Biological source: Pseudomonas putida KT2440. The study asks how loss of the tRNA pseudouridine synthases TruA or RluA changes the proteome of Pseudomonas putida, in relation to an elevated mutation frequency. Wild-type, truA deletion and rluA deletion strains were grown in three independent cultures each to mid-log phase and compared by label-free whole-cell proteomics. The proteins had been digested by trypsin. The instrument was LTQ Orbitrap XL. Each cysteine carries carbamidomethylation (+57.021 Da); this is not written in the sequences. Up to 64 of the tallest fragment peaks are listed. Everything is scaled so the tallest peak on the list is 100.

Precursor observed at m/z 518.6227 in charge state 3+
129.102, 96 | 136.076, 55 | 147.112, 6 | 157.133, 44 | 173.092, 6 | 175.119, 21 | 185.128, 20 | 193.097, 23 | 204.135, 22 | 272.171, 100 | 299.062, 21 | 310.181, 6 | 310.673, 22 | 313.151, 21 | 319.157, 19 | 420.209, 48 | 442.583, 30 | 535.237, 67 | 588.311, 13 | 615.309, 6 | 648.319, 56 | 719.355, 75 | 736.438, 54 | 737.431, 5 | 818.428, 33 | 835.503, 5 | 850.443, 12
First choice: VKPNTPVVAIDTDGK [99%]
Modifications: none
Monoisotopic mass: 1552.8461 Da
Share of listed intensity explained: 67%
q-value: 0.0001
Observed mass: 1552.846 Da
Stretches of unproven order: V1-V7
Peak assignments: 147.112 (y1 +K), 204.135 (y2 +G), 319.157 (y3 +D), 420.209 (y4 +T), 535.237 (y5 +D), 648.319 (y6 +I), 719.355 (y7 +A), 818.428 (y8 +V), 736.438 (b7), 835.503 (b8 +V), 129.102 (y1-H2O), 310.181 (b6-H2O²⁺), 310.673 (b6-NH3²⁺), 157.133 (int AI-CO), 185.128 (int AI), 313.151 (int PNT)